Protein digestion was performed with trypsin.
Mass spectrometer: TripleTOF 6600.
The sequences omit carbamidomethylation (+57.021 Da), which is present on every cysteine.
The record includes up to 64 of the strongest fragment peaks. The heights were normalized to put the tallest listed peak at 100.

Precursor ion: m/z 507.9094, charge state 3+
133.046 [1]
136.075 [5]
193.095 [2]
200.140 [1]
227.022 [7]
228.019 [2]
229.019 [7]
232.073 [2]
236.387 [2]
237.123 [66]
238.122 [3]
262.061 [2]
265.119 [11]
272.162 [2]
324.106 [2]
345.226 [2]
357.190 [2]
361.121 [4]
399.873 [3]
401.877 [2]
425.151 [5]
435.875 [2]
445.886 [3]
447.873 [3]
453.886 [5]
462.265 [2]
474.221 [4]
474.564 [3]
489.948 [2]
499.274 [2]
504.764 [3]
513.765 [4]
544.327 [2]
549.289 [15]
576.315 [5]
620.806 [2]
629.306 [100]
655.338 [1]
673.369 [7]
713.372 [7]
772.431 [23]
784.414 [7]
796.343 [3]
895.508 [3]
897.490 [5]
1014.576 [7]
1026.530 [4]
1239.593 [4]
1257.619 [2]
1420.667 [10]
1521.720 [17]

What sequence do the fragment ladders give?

With a charge of 3+, the precursor at m/z 507.9094 amounts to 1520.706 Da as a neutral molecule.

y ladder as read from the C-terminus, with water plus a proton (19.018) as the base:
y(n) 462.265: +443.247 = an unassigned stretch
y(n) 576.315: +114.050 = N
y(n) 713.372: +137.057 = H
y(n) 784.414: +71.042 = A
y(n) 897.490: +113.076 = L/I
y(n) 1026.530: +129.040 = E
y(n) 1420.667: +394.137 = an unassigned stretch
MH+ exceeds the last y ion by 101.05, corresponding to T

b series, read from the N-terminus, beginning at a proton (1.007):
b2 265.119: +264.112 = a gap (could be T + Y, in either order)
b3 425.151: +160.032 = C(+57.02)

Given the precursor mass, the b ion at 265.119 and the y ion at 1420.667 break bonds that are 163.07 apart: Y
Given the precursor mass, the b ion at 425.151 and the y ion at 1026.530 break bonds that are 71.04 apart: A

Combined: TYCAELAHN{443.247}. These steps give only the mass of each gap. Read L as L or I.

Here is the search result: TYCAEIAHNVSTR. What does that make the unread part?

The gap of 443.247 is VSTR, calculated 443.249.
Whole peptide: calculated 1520.704 Da, measured 1520.706.

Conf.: 99%
Labelled peaks: y11 2+ (629.31), a2 (237.12), precursor (1521.72), y10 2+ (549.29), b2 (265.12), y12 (1420.67), y6 (713.37), y7 (784.41), b3 (425.15), imm(Y) (136.08), y5 (576.32), y8 (897.49), y11-H2O (1239.59), y9 2+ (513.77), internal CAE (361.12), y9 (1026.53), y9-H2O 2+ (504.76), y4 (462.27), y6 2+ (357.19), y11 (1257.62)